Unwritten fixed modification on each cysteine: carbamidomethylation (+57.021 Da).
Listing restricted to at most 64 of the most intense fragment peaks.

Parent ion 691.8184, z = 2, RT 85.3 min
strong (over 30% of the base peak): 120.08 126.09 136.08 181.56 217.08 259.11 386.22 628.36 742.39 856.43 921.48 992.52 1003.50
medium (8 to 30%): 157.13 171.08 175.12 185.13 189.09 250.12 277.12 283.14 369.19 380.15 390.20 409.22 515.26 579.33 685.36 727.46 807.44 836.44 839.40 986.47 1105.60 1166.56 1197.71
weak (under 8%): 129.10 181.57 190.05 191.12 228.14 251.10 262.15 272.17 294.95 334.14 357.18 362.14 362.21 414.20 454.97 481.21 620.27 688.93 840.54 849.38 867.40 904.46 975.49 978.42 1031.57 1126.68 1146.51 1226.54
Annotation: imm F (120.08) | imm K(ac)-NH3 (126.09) | imm Y (136.08) | y1 (175.12) | a2 (189.09) | b2 (217.08) | internal GK[Acetyl] (228.14) | internal GK[Acetyl]E (357.18) | b3-H2O (362.14) | y3-NH3 (369.19) | b3 (380.15) | y3 (386.22) | y4 (515.26) | y5 (685.36) | y6 (742.39) | y7-NH3 (839.40) | y7 (856.43) | y8-NH3 (986.47) | y8 (1003.50) | y9 (1166.56)
Peptide: TDYFNGK[Acetyl]EPNR
ID confidence: very likely, 90%
PTMs: acetylation on K7
Mass error: -2.9 ppm
Explained intensity: 56%
Bond coverage: 8 of 10
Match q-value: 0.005
Measured neutral mass: 1381.622 Da
Peptide ends: one end was not made by the enzyme

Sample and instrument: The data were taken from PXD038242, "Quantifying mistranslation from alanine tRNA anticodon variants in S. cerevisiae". The sample originates from Saccharomyces cerevisiae. Conditions of this sample: material: cells; medium: medium lacking leucine and uracil. Enzyme: trypsin. Fragmentation: HCD; instrument: Orbitrap Eclipse.